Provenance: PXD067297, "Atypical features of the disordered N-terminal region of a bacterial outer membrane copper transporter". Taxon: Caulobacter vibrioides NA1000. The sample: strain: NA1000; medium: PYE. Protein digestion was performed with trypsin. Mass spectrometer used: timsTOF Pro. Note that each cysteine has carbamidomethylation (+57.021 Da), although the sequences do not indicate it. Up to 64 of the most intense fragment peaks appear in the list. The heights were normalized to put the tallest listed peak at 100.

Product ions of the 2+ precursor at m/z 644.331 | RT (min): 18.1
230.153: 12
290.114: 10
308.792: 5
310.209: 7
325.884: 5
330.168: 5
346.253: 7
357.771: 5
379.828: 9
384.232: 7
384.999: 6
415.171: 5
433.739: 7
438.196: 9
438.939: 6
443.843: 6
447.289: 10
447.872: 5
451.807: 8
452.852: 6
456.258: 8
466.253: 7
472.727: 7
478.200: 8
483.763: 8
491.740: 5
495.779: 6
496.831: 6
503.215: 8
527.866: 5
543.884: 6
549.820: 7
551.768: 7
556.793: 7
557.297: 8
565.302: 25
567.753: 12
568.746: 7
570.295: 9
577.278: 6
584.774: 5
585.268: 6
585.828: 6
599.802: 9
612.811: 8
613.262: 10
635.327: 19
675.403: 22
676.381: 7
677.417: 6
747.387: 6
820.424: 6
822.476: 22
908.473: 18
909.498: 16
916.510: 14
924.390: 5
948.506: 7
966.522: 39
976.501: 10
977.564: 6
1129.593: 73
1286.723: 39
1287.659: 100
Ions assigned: 330.17 [internal VET]; 447.29 [y4]; 483.76 [y9 2+]; 556.79 [y10-NH3 2+]; 557.30 [y10-NH3 2+ isotope]; 565.30 [y10 2+]; 585.27 [a6]; 599.80 [y11-H2O 2+]; 613.26 [b6]; 635.33 [parent-H2O 2+]; 675.40 [y6]; 822.48 [y7]; 909.50 [y8]; 948.51 [y9-H2O]; 966.52 [y9]; 1129.59 [y10]; 1287.66 [parent]
Potential peptides:
#1 ASYGSFVETKAK	99%
Theoretical neutral mass: 1286.6507 Da
Share of listed intensity explained: 51%
Bond coverage: 6 of 11
Residues whose order the peaks leave open: A1-S2, V7-E8, T9-K12